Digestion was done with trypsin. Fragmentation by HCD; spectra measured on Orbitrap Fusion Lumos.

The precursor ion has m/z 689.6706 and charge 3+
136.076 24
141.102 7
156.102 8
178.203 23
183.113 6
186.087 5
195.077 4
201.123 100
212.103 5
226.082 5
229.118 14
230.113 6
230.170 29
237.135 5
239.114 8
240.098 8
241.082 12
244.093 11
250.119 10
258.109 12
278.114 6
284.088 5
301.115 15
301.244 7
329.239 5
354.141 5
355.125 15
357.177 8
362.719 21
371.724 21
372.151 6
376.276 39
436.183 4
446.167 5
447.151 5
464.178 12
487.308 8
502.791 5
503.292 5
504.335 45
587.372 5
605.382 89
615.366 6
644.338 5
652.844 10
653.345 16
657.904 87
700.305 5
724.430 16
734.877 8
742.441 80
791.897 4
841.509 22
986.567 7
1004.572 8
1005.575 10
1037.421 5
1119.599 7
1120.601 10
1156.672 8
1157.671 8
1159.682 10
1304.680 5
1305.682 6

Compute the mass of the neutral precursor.
2065.990 Da = 3 × (m/z − 1.00728).

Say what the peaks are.
376.276 is y1, 504.335 is y2, 605.382 is y3, 742.441 is y4, 371.724 is y4 2+, 841.509 is y5, 1004.572 is y6, 502.791 is y6 2+, 1119.599 is y7, 1304.680 is y9, 652.844 is y9 2+, 229.118 is b2, 357.177 is b3, 487.308 is y2-NH3, 587.372 is y3-H2O, 724.430 is y4-H2O, 362.719 is y4-H2O 2+, 986.567 is y6-H2O, 201.123 is a2, 186.087 is internal GQ, 212.103 is internal TQ-H2O, 226.082 is internal EN-H2O, 230.113 is internal TQ, 237.135 is internal VH, 239.114 is internal HT, 240.098 is internal QE-H2O, 244.093 is internal EN, 250.119 is internal NY-CO, 258.109 is internal QE, 278.114 is internal NY, 301.115 is internal GQD, 354.141 is internal QEN-H2O, 372.151 is internal QEN, 464.178 is internal ENYG, 136.076 is Imm-Y, 230.170 is intact tag, 503.292 is y6 2+ isotope, 1005.575 is y6 isotope, 1305.682 is y9 isotope

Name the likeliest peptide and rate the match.
DIQENYGQDYVHTQK(+229.16) (confidence 99%)